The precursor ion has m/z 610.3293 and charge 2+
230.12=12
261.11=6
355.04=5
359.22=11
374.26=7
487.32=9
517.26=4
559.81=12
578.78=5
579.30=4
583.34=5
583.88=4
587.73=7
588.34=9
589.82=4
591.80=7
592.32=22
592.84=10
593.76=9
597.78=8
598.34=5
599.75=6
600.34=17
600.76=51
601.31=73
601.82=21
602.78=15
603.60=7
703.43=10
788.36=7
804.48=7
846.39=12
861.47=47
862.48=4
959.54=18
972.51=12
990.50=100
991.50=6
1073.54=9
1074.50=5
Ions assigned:
m/z 261.11: y2
m/z 374.26: y3
m/z 487.32: y4
m/z 703.43: y6
m/z 804.48: y7
m/z 861.47: y8
m/z 990.50: y9
m/z 559.81: y10 2+
m/z 230.12: b2
m/z 359.22: b3
m/z 517.26: b5
m/z 846.39: b8
m/z 959.54: b9
m/z 1073.54: b10
m/z 598.34: y5-H2O
m/z 972.51: y9-H2O
m/z 601.31: precursor-H2O 2+
m/z 862.48: y8 iso1
m/z 991.50: y9 iso1
m/z 1074.50: b10 iso1
Candidate: TKEGTSEILNK 99%
Modifications: none
Elemental formula: C51H90N14O20
Calculated monoisotopic mass: 1218.6456 Da
Explained intensity: 62%
Bonds covered: 9 of 10
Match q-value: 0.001
Neutral mass: 1218.644 Da
Order not shown by the fragments: S6-E7

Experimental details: Digested with trypsin. Fragments were measured at unit resolution, so match them within 0.5 m/z.